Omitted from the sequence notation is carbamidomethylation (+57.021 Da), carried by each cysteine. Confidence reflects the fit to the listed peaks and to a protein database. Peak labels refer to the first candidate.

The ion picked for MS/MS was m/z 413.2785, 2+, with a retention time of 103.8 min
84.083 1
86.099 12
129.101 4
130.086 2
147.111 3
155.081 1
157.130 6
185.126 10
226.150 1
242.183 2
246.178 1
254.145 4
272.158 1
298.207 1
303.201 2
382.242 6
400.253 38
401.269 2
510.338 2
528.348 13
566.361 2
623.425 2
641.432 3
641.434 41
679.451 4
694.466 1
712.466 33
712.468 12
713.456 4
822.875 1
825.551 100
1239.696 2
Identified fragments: {"p": 825.551, "y6": 641.434, "y4": 400.253, "y5": 528.348, "imm. L/I": 86.099, "y7": 712.468, "b2": 185.126, "a2": 157.130, "y4-H2O": 382.242, "y1-H2O": 129.101, "b7": 679.451, "y1": 147.111, "internal-LK": 242.183, "y1-NH3": 130.086, "y3": 303.201, "y2": 246.178, "b3": 298.207, "internal-PG": 155.081}
First choice: IALKPGVK
Match probability: 0.99
Modified residues: none; Chemical formula: C39H72N10O9; Calculated monoisotopic mass: 824.5484 Da; Bonds covered: 7 of 7; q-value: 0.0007; Order taken from the database: none

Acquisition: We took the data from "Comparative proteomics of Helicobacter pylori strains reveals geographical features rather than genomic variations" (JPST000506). Sample details: organism: Helicobacter pylori. Protease: trypsin.